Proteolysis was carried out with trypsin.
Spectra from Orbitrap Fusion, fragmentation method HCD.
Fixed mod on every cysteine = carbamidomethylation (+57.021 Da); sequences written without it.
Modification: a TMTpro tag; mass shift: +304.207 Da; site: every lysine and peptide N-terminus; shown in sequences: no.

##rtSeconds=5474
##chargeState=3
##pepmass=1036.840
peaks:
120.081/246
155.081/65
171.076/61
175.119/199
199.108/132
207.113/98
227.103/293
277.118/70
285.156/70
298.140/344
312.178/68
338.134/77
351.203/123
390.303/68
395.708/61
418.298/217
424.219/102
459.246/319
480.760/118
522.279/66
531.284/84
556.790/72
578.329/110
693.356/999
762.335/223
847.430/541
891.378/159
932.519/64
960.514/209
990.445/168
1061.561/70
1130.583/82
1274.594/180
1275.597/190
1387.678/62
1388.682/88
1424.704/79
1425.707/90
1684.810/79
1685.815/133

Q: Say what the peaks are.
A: 175.12 = y1, 312.18 = y2, 459.25 = y3, 762.34 = y6, 891.38 = y7, 990.45 = y8, 1274.59 = y11, 1387.68 = y12, 1684.81 = y15, 418.30 = b1, 578.33 = b2, 693.36 = b3, 847.43 = b5, 960.51 = b6, 1061.56 = b7, 1424.70 = b10, 1130.58 = b8-H2O, 390.30 = a1, 932.52 = a6, 155.08 = internal-PG, 199.11 = internal-EP-CO, 227.10 = internal-EP, 277.12 = internal-FE, 285.16 = internal-LGN, 298.14 = internal-PEA, 120.08 = imm. F, 1275.60 = y11 M+1, 1388.68 = y12 M+1, 1425.71 = b10 M+1, 1685.82 = y15 M+1

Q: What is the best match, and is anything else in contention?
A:
#1 ICDPGLTSFEPEALGNLVEGMDFHR	very strong, 99%